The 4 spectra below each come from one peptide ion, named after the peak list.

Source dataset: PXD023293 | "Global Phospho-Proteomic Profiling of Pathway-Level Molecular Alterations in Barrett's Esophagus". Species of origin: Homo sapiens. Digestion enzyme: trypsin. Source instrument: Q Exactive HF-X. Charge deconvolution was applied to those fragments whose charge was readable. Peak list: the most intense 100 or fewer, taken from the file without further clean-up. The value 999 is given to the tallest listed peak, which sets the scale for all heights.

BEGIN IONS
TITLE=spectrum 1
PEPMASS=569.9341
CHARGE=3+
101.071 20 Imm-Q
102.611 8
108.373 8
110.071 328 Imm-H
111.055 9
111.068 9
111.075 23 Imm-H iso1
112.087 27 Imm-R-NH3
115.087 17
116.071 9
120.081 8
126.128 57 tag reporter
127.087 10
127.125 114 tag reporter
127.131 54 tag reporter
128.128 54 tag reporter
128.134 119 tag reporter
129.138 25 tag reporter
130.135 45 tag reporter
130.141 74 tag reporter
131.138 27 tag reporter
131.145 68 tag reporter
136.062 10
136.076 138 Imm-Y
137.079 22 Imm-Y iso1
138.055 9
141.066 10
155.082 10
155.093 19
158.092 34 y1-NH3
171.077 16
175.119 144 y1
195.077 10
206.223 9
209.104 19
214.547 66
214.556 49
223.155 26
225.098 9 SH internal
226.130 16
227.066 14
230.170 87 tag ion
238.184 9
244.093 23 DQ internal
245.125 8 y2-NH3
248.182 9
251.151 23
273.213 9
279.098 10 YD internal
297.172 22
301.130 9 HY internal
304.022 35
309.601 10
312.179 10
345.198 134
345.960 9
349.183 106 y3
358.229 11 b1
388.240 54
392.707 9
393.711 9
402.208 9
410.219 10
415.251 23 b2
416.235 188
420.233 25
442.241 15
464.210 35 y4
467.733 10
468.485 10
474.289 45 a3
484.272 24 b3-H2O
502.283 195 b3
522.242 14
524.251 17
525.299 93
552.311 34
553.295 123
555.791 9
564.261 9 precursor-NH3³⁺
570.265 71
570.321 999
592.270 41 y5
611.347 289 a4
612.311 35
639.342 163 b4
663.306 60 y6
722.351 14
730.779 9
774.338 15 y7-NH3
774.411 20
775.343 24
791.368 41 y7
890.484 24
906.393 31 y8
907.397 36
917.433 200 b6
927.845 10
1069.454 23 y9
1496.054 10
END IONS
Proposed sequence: (tmt)-QGSHYDQAQDSSR
Confidence in the match: 0.99
Error: -0.4 ppm | Matched intensity: 53% | Organism: Homo sapiens

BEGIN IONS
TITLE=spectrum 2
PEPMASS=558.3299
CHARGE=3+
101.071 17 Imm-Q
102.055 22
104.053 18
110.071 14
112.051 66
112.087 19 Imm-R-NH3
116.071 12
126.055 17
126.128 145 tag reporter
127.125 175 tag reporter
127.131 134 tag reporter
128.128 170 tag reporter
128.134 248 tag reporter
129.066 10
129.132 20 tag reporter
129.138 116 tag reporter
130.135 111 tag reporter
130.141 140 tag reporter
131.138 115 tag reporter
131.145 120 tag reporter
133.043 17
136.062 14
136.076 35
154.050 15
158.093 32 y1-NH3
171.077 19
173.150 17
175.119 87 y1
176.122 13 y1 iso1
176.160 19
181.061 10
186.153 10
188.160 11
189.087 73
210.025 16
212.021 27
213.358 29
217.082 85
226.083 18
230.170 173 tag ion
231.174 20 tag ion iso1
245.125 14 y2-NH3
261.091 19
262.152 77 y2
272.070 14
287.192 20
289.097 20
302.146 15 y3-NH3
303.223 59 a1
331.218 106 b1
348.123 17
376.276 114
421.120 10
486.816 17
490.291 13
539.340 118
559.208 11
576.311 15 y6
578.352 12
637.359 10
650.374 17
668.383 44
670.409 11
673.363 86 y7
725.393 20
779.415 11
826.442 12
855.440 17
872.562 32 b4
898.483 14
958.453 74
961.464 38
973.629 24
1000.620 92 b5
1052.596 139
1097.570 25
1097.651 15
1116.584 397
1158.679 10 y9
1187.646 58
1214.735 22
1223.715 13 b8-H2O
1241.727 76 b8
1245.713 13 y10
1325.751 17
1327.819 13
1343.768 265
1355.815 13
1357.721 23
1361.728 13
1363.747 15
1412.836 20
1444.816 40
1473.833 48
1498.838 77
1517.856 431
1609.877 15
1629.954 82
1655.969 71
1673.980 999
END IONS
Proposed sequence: (tmt)-TPSK(tmt)QPGSIGSR
Confidence in the match: 0.99
Error: +0.3 ppm | Matched intensity: 38% | Organism: Homo sapiens

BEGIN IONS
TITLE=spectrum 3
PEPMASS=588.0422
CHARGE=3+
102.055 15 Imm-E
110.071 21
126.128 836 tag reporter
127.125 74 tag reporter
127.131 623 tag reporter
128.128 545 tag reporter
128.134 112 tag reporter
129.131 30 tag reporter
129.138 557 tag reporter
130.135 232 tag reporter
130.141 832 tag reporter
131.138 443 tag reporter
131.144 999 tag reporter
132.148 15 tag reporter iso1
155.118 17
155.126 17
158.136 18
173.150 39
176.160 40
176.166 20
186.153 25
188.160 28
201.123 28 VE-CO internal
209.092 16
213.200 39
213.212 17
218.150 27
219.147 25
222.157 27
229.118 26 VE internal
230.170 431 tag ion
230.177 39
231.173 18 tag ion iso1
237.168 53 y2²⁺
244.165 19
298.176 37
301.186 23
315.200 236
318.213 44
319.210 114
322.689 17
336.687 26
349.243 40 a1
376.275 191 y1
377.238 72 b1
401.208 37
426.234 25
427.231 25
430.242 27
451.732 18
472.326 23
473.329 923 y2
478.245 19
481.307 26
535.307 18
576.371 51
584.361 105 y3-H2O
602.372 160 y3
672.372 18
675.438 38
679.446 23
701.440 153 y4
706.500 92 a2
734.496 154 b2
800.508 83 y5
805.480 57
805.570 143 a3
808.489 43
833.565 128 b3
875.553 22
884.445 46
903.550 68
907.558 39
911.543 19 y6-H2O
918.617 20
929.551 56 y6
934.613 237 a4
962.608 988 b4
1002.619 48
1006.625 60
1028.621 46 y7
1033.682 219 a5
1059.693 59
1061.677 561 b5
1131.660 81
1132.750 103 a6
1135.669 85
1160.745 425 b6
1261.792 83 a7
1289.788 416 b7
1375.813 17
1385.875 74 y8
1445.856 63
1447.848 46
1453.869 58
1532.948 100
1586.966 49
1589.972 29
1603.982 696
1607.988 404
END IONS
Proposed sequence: (tmt)-FK(tmt)VEVVEPK(tmt)
Confidence in the match: 0.99
Error: +2.2 ppm | Matched intensity: 77% | Organism: Homo sapiens

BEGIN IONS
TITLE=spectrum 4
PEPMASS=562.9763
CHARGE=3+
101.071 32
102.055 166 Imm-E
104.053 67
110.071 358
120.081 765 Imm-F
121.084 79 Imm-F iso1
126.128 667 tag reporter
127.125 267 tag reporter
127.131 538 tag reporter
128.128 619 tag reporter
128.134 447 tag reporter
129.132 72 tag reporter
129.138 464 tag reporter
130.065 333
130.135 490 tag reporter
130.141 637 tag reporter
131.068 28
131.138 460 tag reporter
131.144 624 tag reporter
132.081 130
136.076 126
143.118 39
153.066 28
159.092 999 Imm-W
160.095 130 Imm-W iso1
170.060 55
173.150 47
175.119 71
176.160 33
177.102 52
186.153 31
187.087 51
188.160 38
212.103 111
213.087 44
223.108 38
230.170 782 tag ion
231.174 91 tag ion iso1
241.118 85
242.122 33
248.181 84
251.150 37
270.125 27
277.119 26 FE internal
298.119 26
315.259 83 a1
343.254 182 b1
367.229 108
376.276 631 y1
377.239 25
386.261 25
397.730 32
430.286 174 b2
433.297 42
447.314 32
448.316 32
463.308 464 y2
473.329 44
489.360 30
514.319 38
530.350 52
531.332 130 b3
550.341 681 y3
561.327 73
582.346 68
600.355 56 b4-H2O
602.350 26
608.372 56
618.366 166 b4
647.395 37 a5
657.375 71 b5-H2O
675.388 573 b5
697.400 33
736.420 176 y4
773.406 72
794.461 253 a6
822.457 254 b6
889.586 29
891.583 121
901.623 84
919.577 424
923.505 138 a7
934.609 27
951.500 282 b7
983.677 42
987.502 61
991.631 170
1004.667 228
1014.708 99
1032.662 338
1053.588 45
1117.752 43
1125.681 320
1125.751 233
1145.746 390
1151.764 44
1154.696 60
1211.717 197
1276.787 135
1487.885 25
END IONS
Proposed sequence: (tmt)-LSTSGFEWSSK(tmt)
Confidence in the match: 0.99
Error: +2.4 ppm | Matched intensity: 68% | Organism: Homo sapiens